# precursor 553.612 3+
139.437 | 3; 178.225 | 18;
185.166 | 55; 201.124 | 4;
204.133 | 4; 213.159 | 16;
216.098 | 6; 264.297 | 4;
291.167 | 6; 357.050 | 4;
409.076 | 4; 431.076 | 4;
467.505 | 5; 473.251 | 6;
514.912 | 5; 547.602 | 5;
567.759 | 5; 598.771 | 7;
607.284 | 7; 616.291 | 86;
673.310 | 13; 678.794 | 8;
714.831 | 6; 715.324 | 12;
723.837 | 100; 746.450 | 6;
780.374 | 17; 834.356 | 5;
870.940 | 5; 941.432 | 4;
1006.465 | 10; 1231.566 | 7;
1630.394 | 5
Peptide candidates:
1. VITNPQGHYDKDSGK [almost certain, 99%]
PTMs: none | Theoretical neutral mass: 1657.8060 Da | Explained intensity: 79% | Cleavages seen: 8 of 14 | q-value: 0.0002 | Residues whose order the peaks leave open: G7-D12, G14-K15
Annotation: a2 (185.166), y2 (204.133), b2 (213.159), internal TN (216.098), y3 (291.167), precursor-H2O+++ (547.602), y10++ (567.759), y11-H2O++ (607.284), y11++ (616.291), y12++ (673.310), y13-H2O++ (714.831), y13-NH3++ (715.324), y13++ (723.837), y14++ (780.374), y9 (1006.465), y11 (1231.566)

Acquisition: The sample was digested using trypsin. Spectra were acquired by HCD fragmentation; the instrument was Orbitrap Fusion Lumos.